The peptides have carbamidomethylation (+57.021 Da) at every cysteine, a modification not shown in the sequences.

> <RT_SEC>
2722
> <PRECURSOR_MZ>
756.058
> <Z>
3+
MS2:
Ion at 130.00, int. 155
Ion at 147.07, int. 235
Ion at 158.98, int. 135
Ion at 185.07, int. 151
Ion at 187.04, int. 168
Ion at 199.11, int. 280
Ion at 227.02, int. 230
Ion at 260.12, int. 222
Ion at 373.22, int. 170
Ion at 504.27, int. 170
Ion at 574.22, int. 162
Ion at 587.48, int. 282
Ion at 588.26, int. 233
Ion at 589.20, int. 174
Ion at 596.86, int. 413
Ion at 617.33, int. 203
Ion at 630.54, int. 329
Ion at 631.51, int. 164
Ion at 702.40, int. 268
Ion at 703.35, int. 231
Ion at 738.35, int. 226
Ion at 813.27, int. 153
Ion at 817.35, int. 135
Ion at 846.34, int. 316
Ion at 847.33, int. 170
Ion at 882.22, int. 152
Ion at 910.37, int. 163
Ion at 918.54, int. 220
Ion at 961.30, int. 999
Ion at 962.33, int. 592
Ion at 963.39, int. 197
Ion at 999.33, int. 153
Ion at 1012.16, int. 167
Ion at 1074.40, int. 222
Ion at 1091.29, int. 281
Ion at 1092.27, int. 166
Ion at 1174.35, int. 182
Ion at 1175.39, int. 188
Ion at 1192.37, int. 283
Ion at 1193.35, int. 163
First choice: EDVNLMMSSGQILGIRFLDK
Assignment confidence: 0.90
Molecular formula: C98H164N26O31S2 | Calculated monoisotopic mass: 2265.1497 Da | Explained intensity: 47% | Bond coverage: 6 of 19 | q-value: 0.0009 | From protein: Zinc finger and BTB domain-containing protein 14 (ZBTB14, O43829) | Taxon: Homo sapiens | Residues the ladder does not order: E1-M6, M7-S9, G10-Q11, L13-G14, I15-D19
Fragment annotation: {"147.07": "y1", "961.30": "y8", "1074.40": "y9", "630.54": "y11^2+", "702.40": "b6", "1192.37": "b11", "596.86": "b11^2+", "738.35": "b14^2+", "130.00": "y1-NH3", "227.02": "b2-H2O", "1174.35": "b11-H2O", "504.27": "y4-H2O or b9^2+", "962.33": "y8 isotope", "1193.35": "b11 isotope"}

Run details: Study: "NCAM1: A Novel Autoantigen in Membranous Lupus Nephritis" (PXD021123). Source organism: Homo sapiens. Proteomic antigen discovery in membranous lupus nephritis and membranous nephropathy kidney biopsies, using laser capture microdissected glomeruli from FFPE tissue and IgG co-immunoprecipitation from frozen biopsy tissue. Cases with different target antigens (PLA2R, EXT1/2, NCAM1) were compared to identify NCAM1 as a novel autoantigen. Sample details: material: frozen kidney biopsy tissue; extract: IgG co-immunoprecipitation (protein G beads). Digest: trypsin. Run on Orbitrap Fusion Lumos. Expect fragment mass errors of up to 0.5 m/z.